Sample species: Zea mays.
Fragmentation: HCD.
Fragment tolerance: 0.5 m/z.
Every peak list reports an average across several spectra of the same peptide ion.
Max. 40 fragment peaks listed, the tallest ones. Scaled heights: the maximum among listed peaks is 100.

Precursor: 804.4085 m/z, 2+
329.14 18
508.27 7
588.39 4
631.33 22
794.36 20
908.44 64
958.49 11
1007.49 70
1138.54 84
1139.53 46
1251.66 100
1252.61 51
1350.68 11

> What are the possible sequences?
DAAVLMVNYVDEIR, probability 0.99

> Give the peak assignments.
y_10: 1251.66
y_9: 1138.54
y_8: 1007.49
y_7: 908.44
y_10 M+1: 1252.61
y_9 M+1: 1139.53
y_5: 631.33
y_6: 794.36
a_4: 329.14
y_11: 1350.68

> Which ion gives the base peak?
That peak, m/z 1251.66, is y_10: the last 10 residues (LMVNYVDEIR), charge 1+.